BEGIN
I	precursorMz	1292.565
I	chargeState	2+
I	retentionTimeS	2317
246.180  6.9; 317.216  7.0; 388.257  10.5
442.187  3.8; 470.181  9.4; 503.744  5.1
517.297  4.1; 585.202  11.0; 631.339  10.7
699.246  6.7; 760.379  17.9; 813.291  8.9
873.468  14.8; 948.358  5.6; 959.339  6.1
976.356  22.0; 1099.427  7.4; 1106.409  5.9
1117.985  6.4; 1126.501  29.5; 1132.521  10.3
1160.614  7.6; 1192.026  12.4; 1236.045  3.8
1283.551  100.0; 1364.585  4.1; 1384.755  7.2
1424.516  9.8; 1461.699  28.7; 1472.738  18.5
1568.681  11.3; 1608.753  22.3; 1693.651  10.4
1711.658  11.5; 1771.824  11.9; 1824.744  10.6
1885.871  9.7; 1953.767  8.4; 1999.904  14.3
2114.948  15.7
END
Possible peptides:
- NSMHDNNYFGDESSIIENEAAVK [0.99]
PTMs: none; Molecular formula: C108H162N30O42S; Monoisotopic mass: 2583.1184 Da; Backbone bonds with an ion: 16 of 22; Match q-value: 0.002; Precursor neutral mass: 2583.115 Da; Termini: one end was not made by the enzyme
Peak assignments:
| m/z | ion |
|---|---|
| 246.18 | y2+ +VK |
| 317.22 | y3+ +A |
| 388.26 | y4+ +A |
| 517.30 | y5+ +E |
| 631.34 | y6+ +N |
| 760.38 | y7+ +E |
| 873.47 | y8+ +I |
| 1160.61 | y11+ +SSI |
| 1461.70 | y14+ +GDE |
| 1608.75 | y15+ +F |
| 1771.82 | y16+ +Y |
| 1885.87 | y17+ +N |
| 1999.90 | y18+ +N |
| 2114.95 | y19+ +D |
| 1126.50 | y20++ +H |
| 1192.03 | y21++ +M |
| 470.18 | b4+ |
| 585.20 | b5+ +D |
| 699.25 | b6+ +N |
| 813.29 | b7+ +N |
| 976.36 | b8+ +Y |
| 1424.52 | b12+ |
| 1711.66 | b15+ +SSI |
| 1824.74 | b16+ +I |
| 1953.77 | b17+ +E |
| 1117.99 | y20-NH3++ |
| 959.34 | b8-NH3+ |
| 1106.41 | b9-NH3+ |
| 1693.65 | b15-H2O+ |
| 442.19 | a4+ |
| 948.36 | a8+ |
| 1283.55 | parent-H2O++ |

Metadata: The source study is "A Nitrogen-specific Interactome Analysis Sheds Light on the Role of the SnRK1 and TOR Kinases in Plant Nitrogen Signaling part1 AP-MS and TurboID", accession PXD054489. Organism: Arabidopsis thaliana. Sample conditions: strain: PSB-D cell culture; material: cell suspension culture cells. Digest: trypsin. MS/MS acquired on Q Exactive.